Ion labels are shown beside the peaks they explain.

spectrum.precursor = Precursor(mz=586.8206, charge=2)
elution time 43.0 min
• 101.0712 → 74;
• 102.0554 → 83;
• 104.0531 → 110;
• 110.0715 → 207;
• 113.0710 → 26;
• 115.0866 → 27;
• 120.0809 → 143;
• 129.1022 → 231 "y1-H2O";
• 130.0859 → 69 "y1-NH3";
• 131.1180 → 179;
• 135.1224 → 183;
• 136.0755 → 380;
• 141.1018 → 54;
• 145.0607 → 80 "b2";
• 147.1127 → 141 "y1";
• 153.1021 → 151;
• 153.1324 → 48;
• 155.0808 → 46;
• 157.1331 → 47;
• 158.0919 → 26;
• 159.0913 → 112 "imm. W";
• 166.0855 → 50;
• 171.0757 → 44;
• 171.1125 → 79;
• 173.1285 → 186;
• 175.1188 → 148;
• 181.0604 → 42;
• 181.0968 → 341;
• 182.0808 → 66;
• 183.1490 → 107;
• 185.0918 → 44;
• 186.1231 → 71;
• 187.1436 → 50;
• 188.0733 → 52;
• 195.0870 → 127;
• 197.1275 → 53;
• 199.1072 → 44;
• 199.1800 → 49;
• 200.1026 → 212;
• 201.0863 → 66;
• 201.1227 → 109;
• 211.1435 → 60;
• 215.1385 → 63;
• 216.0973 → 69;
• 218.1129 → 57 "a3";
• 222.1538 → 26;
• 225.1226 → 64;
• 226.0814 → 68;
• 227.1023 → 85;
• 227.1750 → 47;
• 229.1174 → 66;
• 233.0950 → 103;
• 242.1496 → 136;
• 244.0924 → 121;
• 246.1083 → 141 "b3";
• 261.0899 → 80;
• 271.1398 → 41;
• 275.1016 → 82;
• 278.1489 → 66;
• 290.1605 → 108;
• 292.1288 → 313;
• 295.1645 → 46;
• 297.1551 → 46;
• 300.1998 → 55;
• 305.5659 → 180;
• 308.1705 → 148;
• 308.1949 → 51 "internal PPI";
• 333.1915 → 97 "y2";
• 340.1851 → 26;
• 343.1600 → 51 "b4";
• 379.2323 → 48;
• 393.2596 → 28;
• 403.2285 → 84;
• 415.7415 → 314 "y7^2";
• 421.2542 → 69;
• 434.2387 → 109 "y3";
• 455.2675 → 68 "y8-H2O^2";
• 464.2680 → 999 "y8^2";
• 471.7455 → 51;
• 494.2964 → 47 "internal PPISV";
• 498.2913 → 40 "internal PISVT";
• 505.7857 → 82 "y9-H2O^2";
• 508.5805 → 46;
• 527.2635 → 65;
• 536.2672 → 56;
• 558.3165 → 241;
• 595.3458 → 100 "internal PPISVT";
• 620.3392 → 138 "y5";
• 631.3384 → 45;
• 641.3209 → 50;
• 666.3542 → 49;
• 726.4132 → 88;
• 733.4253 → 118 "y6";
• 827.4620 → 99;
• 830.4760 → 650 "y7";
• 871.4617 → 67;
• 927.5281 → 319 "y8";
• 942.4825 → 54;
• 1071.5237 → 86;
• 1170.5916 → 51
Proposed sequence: SGTPPISVTWK
Est. probability: 99%
Theoretical neutral mass: 1171.6237 Da | Precursor mass error: +2.5 ppm | Matched intensity: 36% | Bonds covered: 8 of 10 | Protein: Titin (Ttn, A2ASS6) | Cleavage: one end was not made by the enzyme | Order not shown by the fragments: S1-G2, S7-V8

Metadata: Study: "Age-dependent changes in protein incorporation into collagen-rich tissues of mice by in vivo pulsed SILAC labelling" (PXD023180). Source species: Mus musculus. Sample conditions: treatment: pulsed SILAC heavy lysine diet. Enzyme used for proteolysis: trypsin. These are HCD spectra.